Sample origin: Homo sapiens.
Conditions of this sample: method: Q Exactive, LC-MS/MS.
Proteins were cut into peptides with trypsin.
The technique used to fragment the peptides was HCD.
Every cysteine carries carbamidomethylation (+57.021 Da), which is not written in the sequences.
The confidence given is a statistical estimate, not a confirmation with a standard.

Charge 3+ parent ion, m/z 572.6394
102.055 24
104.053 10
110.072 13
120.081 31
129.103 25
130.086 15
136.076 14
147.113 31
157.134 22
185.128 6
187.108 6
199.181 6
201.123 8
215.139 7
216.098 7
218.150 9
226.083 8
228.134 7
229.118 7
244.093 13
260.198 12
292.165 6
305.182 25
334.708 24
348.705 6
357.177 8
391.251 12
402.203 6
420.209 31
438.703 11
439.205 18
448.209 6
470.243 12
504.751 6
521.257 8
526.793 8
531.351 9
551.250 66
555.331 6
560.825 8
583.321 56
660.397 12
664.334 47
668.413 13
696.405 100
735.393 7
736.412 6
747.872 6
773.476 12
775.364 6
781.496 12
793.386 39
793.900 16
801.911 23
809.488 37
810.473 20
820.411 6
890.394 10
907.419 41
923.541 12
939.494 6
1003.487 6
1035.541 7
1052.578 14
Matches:
#1 IPRSELLNELMDSAK 99%
Mods: none | Backbone bonds with an ion: 11 of 14 | Species: Homo sapiens | Precursor neutral mass: 1714.896 Da
Peak assignments:
- y1, 147.11
- y2, 218.15
- y3, 305.18
- y4, 420.21
- y5, 551.25
- y6, 664.33
- y8, 907.42
- y14++, 801.91
- b5, 583.32
- b5++, 292.17
- b6, 696.41
- b6++, 348.71
- b7, 809.49
- b8, 923.54
- b9, 1052.58
- b9++, 526.79
- y1-H2O, 129.10
- y1-NH3, 130.09
- y2-NH3, 201.12
- y4-H2O, 402.20
- y7-H2O, 775.36
- y8-NH3, 890.39
- y9-NH3, 1003.49
- b9-NH3, 1035.54
- a6, 668.41
- a7, 781.50
- internal NE-CO, 216.10
- internal NE-H2O, 226.08
- internal LN, 228.13
- internal NE, 244.09
- internal LNE, 357.18
- imm. E, 102.06
- imm. M, 104.05